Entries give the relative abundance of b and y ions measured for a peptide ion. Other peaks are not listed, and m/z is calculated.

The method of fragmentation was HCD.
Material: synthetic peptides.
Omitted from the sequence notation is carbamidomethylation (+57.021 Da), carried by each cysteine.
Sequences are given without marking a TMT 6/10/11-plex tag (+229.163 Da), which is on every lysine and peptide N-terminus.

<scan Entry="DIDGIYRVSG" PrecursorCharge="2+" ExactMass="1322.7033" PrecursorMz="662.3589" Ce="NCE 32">
<masses>906.477 866.437 751.410 743.414 694.388 630.330 624.843 581.327 573.308 531.793 458.281 418.241 262.140 163.071</masses>
<heights>11 46 100 53 2 11 8 6 65 33 30 2 2 5</heights>
<label>"b6" "y8" "y7" "b5" "y6" "b4" "b9²⁺" "b8²⁺" "b3" "b7²⁺" "b2" "y4" "y3" "y2"</label>
</scan>

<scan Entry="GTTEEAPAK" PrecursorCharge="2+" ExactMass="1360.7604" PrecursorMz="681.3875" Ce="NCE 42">
<masses>986.499 818.409 747.372 744.445 618.330 615.403 544.366 489.287 447.313 388.239 376.276 287.192</masses>
<heights>12 50 77 14 42 36 100 19 8 27 64 15</heights>
<label>"b8" "b6" "b5" "y5" "b4" "y4" "y3" "b3" "y2" "b2" "y1" "b1"</label>
</scan>

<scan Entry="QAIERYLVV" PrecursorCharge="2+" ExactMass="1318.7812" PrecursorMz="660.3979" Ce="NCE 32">
<masses>1202.709 1103.641 962.567 891.530 827.494 778.446 671.393 649.403 601.858 552.324 542.350 495.782 481.787 429.266 414.250 358.229 330.239 217.155 118.086</masses>
<heights>2 4 25 10 2 5 16 15 100 59 16 12 6 13 31 29 8 13 2</heights>
<label>"b8" "b7" "y8" "y7" "b5" "y6" "b4" "y5" "b8²⁺" "b7²⁺" "b3" "b6²⁺" "y8²⁺" "b2" "b5²⁺" "b1" "y3" "y2" "y1"</label>
</scan>

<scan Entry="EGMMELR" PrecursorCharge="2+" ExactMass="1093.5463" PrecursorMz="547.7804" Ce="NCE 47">
<masses>807.358 736.348 679.327 678.315 548.286 547.275 417.246 416.234 359.213 288.203 175.119</masses>
<heights>8 9 6 19 14 58 7 38 19 69 100</heights>
<label>"b5" "y6" "y5" "b4" "y4" "b3" "y3" "b2" "b1" "y2" "y1"</label>
</scan>

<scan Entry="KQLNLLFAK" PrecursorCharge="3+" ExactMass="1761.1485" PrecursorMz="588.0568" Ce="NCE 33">
<masses>1168.782 1055.698 1047.676 942.614 934.592 828.571 820.549 715.487 707.465 693.947 658.429 594.381 587.428 584.895 528.352 471.810 447.313 414.789 376.276 358.247 294.218</masses>
<heights>2 2 2 2 8 1 9 2 31 9 23 72 12 100 85 64 32 22 18 14 5</heights>
<label>"b6" "b5" "y7" "b4" "y6" "b3" "y5" "b2" "y4" "b8²⁺" "b7²⁺" "y3" "b1" "b6²⁺" "b5²⁺" "b4²⁺" "y2" "b3²⁺" "y1" "b2²⁺" "b1²⁺"</label>
</scan>

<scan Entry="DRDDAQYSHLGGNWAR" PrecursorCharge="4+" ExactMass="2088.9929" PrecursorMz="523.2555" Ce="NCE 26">
<masses>1180.543 773.405 680.331 660.321 659.305 644.813 639.301 615.622 603.300 590.775 580.783 553.596 547.259 546.278 515.581 496.574 477.567 465.728 455.736 439.872 432.235 430.211 401.698 387.206 366.180 345.197 308.666 251.153 246.156 175.119</masses>
<heights>1 27 12 100 70 3 3 4 13 51 2 7 9 3 3 11 22 4 7 54 2 3 1 13 23 2 4 1 2 5</heights>
<label>"b8" "y7" "y12²⁺" "y6" "b9²⁺" "y11²⁺" "b15³⁺" "b14³⁺" "y5" "b8²⁺" "y10²⁺" "b13³⁺" "b7²⁺" "y4" "b12³⁺" "b11³⁺" "b10³⁺" "b6²⁺" "y8²⁺" "b9³⁺" "y3" "y11³⁺" "b5²⁺" "y7²⁺" "b4²⁺" "b1" "b3²⁺" "b2²⁺" "y2" "y1"</label>
</scan>

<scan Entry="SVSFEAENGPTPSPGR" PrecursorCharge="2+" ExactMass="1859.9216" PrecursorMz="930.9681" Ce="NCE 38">
<masses>1445.666 1358.634 1211.565 1150.558 1082.522 1011.485 979.493 882.443 850.451 779.414 768.400 711.378 650.371 513.278 503.303 416.271 329.193 317.202 175.119</masses>
<heights>18 11 13 15 36 14 32 38 36 59 31 15 23 42 43 41 38 100 29</heights>
<label>"y14" "y13" "y12" "b9" "y11" "y10" "b7" "y9" "b6" "b5" "y8" "y7" "b4" "y5" "b3" "b2" "y3" "b1" "y1"</label>
</scan>

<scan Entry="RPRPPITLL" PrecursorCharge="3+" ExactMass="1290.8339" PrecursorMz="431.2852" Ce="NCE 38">
<masses>639.425 580.877 524.335 483.324 473.811 459.318 417.269 386.271 368.743 346.234 320.216 245.186 193.639 132.102</masses>
<heights>5 9 100 2 48 8 23 17 6 2 9 17 11 57</heights>
<label>"b3" "b8²⁺" "b7²⁺" "b2" "b6²⁺" "y4" "b5²⁺" "b1" "b4²⁺" "y3" "b3²⁺" "y2" "b1²⁺" "y1"</label>
</scan>